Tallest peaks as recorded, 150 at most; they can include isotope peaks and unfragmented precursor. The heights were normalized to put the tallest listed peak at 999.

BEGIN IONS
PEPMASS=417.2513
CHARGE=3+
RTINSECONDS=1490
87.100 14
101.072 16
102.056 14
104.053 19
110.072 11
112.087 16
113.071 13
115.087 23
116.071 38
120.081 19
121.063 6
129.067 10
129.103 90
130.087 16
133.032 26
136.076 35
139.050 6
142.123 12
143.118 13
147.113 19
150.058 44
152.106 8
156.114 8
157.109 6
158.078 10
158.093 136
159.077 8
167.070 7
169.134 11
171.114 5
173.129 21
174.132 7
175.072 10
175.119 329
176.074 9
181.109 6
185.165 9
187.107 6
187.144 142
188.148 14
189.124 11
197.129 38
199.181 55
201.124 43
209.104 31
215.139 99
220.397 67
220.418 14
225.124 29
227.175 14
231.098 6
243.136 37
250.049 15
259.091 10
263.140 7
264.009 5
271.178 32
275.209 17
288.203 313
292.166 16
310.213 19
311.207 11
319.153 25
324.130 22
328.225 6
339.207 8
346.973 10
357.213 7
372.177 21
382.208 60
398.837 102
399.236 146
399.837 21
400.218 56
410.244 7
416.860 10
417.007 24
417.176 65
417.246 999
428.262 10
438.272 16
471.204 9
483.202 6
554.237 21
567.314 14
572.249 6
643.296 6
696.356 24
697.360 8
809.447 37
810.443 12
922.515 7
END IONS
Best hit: ILTIIEEYKK
Est. probability: 90%
Alternatives: none
Theoretical neutral mass: 1248.7329 Da; Explained intensity: 10%; Source protein: SCF E3 ubiquitin ligase complex F-box protein GRR1 (GRR1, P24814); Taxon: Saccharomyces cerevisiae
Fragment matches: Imm-E 102.06, y(1)-H2O 129.10, y(1)-NH3 130.09, Imm-Y 136.08, y(1) 147.11, a(2) 199.18, b(2) 227.18, y(2) 275.21, b(3)-H2O 310.21, b(3) 328.23, y(3) 438.27, y(4) 567.31, y(5) 696.36, y(5) M+1 697.36, y(6) 809.45, y(7) 922.52

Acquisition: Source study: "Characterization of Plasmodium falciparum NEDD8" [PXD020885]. The sample material stems from Saccharomyces cerevisiae. Sample details: strain: BY4741; material: anti-HA immunoprecipitate of cell lysate; genotype: rub1 deletion expressing HA-tagged P. falciparum NEDD8; treatment: anti-HA immunoprecipitation; medium: YPD; extract: in-gel tryptic digest. The proteins were cleaved with trypsin. These are HCD spectra acquired on Q Exactive HF.